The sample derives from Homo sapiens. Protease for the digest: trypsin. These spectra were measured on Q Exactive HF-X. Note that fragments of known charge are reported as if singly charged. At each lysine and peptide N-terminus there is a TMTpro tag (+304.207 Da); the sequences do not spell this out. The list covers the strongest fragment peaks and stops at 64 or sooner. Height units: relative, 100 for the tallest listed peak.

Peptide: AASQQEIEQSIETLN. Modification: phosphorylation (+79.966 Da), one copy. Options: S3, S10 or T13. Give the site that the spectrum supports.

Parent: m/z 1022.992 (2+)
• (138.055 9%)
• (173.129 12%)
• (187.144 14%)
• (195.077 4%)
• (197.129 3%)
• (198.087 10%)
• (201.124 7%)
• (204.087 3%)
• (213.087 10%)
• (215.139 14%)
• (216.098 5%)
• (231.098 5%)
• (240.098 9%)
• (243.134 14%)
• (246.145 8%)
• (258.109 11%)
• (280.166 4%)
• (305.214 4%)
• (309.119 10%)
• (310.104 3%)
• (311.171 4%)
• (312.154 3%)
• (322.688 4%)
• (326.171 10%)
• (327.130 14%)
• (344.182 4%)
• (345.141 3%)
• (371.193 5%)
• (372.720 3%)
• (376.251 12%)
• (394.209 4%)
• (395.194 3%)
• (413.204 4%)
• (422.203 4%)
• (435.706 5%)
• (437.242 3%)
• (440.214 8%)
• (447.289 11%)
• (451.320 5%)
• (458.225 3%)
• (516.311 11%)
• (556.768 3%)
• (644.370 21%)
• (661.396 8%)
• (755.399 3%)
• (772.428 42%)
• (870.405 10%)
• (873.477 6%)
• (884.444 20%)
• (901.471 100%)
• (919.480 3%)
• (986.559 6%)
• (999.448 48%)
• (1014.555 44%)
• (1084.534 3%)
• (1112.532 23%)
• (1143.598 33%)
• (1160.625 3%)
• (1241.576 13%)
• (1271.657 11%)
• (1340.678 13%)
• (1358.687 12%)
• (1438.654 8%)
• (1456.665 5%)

The fragment evidence, b6 at 999.448, b7 at 1112.532 and b8 at 1241.576, agrees with S3 but not with S10. A modification at S3 accounts for b6 at 999.448, b7 at 1112.532 and b8 at 1241.576, whereas one at T13 does not. site: S3 | peptide: AAS[+79.9663]QQEIEQSIETLN.

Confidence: secure
Peaks accounted for: b6-H3PO4 = 901.471; b6 = 999.448; b7-H3PO4 = 1014.555; b5-H3PO4 = 772.428; b8-H3PO4 = 1143.598; b7 = 1112.532; b4-H3PO4 = 644.370; int(TL-CO) = 187.144; int(TL) = 215.139; int(EQS-H2O) = 327.130; int(EI) = 243.134; b8 = 1241.576; b1 = 376.251; int(SI-CO) = 173.129; b10-H3PO4 = 1358.687; b2 = 447.289; b9-H3PO4 = 1271.657; b3-H3PO4 = 516.311; int(QE) = 258.109; int(ET-H2O) = 213.087; int(IET-H2O) = 326.171; int(QS-H2O) = 198.087; b5 = 870.405; int(QE-H2O) = 240.098; b10-H2O = 1438.654; y2 = 246.145; int(SI) = 201.124; int(QS) = 216.098; b10 = 1456.665; int(QEI) = 371.193; int(ET) = 231.098; int(IET) = 344.182; intact tag = 305.214; int(EQS) = 345.141; a7 = 1084.534; int(TL-H2O) = 197.129; y4-H2O = 458.225